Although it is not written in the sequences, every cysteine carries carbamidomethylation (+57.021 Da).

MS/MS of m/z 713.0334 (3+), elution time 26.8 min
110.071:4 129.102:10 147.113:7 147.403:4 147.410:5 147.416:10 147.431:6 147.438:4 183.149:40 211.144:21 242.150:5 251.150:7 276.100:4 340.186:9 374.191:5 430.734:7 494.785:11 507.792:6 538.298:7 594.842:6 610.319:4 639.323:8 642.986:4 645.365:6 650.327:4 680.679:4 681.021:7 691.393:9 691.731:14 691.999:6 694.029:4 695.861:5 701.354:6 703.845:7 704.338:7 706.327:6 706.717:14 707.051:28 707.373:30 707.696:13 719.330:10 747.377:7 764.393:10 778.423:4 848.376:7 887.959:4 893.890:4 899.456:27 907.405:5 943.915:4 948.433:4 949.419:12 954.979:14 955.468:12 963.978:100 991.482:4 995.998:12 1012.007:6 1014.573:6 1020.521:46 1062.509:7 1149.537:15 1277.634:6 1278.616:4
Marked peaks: {"y1 +K": 147.113, "y6": 719.330, "y7 +E": 848.376, "y8 +T": 949.419, "y9 +L": 1062.509, "y10 +S": 1149.537, "y11 +K": 1277.634, "y11²⁺": 639.323, "y12²⁺ +L": 695.861, "y13²⁺ +H": 764.393, "y16²⁺ +GNV": 899.456, "y17²⁺ +E": 963.978, "y17³⁺": 642.986, "y18²⁺ +L": 1020.521, "y18³⁺": 680.679, "b2 +PL": 211.144, "b3 +E": 340.186, "b6 +GNV": 610.319, "b7 +H": 747.377, "b7²⁺": 374.191, "b8²⁺ +L": 430.734, "b9²⁺ +K": 494.785, "b10²⁺ +S": 538.298, "b11²⁺ +L": 594.842, "b12²⁺ +T": 645.365, "b16²⁺": 887.959, "b18²⁺ +TD": 995.998, "y1-H2O": 129.102, "y17-H2O²⁺": 954.979, "y17-NH3²⁺": 955.468, "y18-NH3²⁺": 1012.007, "a2": 183.149, "HL internal": 251.150, "imm(H)": 110.071}
Match: PLEGNVHLKSLTENNQTDK, near certain, 99%
Modifications: none
Molecular formula: C90H149N27O33
Calculated monoisotopic mass: 2136.0811 Da
Precursor mass error: -1.3 ppm
Matched intensity: 66%
Backbone bonds with an ion: 13 of 18
Order not shown by the fragments: G4-V6, N14-Q16, T17-D18

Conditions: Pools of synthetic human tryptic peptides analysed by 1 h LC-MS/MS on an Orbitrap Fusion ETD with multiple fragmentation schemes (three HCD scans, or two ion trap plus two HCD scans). Recorded for this sample: run type: standard. The experiment used HCD for fragmentation. The sample consists of synthetic peptides.